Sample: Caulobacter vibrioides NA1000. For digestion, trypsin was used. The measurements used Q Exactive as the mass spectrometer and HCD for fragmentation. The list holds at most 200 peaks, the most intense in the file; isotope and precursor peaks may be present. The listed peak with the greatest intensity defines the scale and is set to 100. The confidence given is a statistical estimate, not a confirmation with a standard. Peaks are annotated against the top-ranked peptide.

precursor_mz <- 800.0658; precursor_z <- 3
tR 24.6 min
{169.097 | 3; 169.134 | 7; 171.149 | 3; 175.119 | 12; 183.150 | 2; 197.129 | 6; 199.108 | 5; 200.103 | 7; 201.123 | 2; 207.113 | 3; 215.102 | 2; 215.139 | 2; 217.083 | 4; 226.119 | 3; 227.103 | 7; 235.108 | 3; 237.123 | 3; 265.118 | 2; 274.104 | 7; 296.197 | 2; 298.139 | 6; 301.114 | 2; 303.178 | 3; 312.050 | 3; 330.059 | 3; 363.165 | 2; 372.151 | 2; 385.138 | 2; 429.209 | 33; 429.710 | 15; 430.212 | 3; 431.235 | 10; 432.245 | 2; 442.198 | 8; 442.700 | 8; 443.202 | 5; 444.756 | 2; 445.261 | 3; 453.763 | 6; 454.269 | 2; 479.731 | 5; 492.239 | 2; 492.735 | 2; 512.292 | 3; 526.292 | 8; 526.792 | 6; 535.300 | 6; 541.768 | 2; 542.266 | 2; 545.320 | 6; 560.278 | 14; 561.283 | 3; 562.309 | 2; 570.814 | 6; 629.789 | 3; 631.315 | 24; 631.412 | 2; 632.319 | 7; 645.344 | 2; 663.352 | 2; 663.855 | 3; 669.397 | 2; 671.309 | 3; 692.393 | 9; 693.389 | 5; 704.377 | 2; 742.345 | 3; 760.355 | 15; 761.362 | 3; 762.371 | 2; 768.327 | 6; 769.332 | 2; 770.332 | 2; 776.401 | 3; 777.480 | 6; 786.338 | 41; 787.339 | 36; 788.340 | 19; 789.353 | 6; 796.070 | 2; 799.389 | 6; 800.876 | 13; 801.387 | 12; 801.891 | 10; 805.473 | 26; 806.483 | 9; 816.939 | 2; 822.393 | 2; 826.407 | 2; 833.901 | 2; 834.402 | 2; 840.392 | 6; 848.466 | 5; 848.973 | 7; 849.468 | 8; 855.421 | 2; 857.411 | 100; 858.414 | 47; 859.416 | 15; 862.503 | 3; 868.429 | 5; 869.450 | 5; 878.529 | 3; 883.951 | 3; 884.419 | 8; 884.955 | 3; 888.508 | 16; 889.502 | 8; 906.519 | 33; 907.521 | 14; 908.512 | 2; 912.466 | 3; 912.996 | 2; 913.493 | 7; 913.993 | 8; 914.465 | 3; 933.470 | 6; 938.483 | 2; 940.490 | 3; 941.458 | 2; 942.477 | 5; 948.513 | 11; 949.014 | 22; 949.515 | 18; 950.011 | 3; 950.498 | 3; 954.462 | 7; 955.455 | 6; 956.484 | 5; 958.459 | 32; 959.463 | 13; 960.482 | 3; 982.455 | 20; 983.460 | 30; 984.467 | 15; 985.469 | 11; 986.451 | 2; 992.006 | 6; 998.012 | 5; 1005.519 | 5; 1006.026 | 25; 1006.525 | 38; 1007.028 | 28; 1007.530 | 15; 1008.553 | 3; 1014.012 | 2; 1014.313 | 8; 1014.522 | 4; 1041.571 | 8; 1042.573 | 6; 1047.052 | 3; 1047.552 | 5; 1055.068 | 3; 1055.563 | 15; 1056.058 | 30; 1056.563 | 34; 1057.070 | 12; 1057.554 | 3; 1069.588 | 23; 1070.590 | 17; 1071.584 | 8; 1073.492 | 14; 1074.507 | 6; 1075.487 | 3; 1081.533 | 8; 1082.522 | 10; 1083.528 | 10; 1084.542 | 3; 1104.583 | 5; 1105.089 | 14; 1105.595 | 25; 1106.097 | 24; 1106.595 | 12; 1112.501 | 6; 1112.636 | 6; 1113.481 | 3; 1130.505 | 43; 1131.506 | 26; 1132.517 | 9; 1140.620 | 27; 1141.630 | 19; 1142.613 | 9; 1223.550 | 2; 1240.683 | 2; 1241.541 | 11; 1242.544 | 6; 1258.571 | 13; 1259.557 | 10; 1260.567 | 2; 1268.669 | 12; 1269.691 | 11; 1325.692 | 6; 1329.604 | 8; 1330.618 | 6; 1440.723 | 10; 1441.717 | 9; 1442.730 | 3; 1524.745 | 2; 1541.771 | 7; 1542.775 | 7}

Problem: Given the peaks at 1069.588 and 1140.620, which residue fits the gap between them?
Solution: Measured gap 71.032 versus residue mass 71.037: a match to alanine (A).

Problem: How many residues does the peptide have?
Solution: Peptide length = 20 residues.

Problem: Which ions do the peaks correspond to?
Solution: 175.12 [y1]; 197.13 [int. LT-H2O]; 199.11 [int. TP]; 200.10 [int. AQ]; 207.11 [int. YA-CO]; 215.14 [int. LT]; 217.08 [int. DT]; 227.10 [int. PE]; 235.11 [int. YA]; 237.12 [int. TY-CO]; 265.12 [int. TY]; 274.10 [int. GDT]; 298.14 [int. PEA]; 301.11 [int. QGD]; 303.18 [y2]; 363.17 [int. YAQ]; 372.15 [int. AQGD]; 429.21 [y7^2]; 429.71 [y7^2 13C]; 430.21 [y7^2 13C2]; 431.24 [y3]; 444.76 [b7-H2O^2]; 453.76 [b7^2]; 454.27 [b7^2 13C]; 479.73 [y8^2]; 526.29 [b8-H2O^2]; 526.79 [b8-H2O^2 13C]; 535.30 [b8^2]; 542.27 [y4-H2O]; 545.32 [b4]; 560.28 [y4]; 561.28 [y4 13C]; 570.81 [b9^2]; 629.79 [y11^2]; 631.32 [y5]; 632.32 [y5 13C]; 663.35 [b11^2]; 663.86 [b11^2 13C]; 692.39 [b5]; 742.35 [y6-H2O]; 760.36 [y6]; 761.36 [y6 13C]; 762.37 [y19^3]; 777.48 [a6]; 805.47 [b6]; 806.48 [b6 13C]; 840.39 [y7-NH3]; 857.41 [y7]; 858.41 [y7 13C]; 859.42 [y7 13C2]; 878.53 [a7]; 888.51 [b7-H2O]; 906.52 [b7]; 907.52 [b7 13C]; 958.46 [y8]; 959.46 [y8 13C]; 1069.59 [b8]; 1070.59 [b8 13C]; 1073.49 [y9]; 1112.50 [y10-H2O]; 1113.48 [y10-NH3]; 1130.51 [y10]; 1131.51 [y10 13C]; 1132.52 [y10 13C2]; 1140.62 [b9]; 1141.63 [b9 13C]; 1240.68 [a10]; 1241.54 [y11-NH3]; 1242.54 [y11-NH3 13C]; 1258.57 [y11]; 1268.67 [b10]; 1325.69 [b11]; 1329.60 [y12]; 1330.62 [y12 13C]; 1440.72 [b12]; 1441.72 [b12 13C]; 1442.73 [b12 13C2]; 1524.75 [b13-NH3]; 1541.77 [b13]; 1542.78 [b13 13C]

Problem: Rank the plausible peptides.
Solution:
#1 LRQFFLTYAQGDTPEAEQQR (almost certain, 99%)